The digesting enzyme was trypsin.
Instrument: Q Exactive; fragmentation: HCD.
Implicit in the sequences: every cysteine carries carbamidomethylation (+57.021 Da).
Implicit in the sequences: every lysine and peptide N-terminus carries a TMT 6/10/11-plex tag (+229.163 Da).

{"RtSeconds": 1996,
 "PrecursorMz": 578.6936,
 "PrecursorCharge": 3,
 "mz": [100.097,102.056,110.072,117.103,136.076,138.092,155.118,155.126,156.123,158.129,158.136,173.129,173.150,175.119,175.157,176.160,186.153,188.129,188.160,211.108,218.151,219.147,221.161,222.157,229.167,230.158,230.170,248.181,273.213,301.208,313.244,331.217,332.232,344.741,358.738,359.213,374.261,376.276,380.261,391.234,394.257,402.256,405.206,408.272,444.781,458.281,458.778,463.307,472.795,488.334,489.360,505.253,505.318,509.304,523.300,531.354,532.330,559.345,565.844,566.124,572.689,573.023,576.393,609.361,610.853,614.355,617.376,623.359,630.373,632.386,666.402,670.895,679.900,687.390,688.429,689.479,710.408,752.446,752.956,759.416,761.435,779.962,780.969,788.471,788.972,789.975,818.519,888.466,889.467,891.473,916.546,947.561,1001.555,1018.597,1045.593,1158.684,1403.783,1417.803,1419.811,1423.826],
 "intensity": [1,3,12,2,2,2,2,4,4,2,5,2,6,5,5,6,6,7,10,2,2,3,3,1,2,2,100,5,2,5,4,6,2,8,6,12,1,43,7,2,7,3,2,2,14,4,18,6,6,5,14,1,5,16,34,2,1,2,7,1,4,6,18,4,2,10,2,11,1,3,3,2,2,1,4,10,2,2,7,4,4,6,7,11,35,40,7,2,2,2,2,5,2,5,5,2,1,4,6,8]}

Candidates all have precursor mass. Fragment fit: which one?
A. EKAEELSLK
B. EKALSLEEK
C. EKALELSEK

Final answer: A, EKAEELSLK. Matches (b and y ions) = 18 for A, 9 for B and 9 for C.

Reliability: 99%
Matched peaks: cleaved tag at 230.170 | y1 at 376.276 | b5^2+ at 523.300 | b4^2+ at 458.778 | y3 at 576.393 | y2 at 489.360 | b1 at 359.213 | b7^2+ at 623.359 | b7-H2O^2+ at 614.355 | y4 at 689.479 | y5 at 818.519 | b3^2+ at 394.257 | prec-H2O^3+ iso1 at 573.023 | a1 at 331.217 | b2^2+ at 358.738 | b5 at 1045.593 | y7 at 1018.597 | y6 at 947.561 | y8^2+ at 688.429 | prec-H2O^3+ at 572.689 | immonium E at 102.056 | b8^2+ at 679.900 | b8-H2O^2+ at 670.895 | b6 at 1158.684 | b4 at 916.546 | int KAEE at 687.390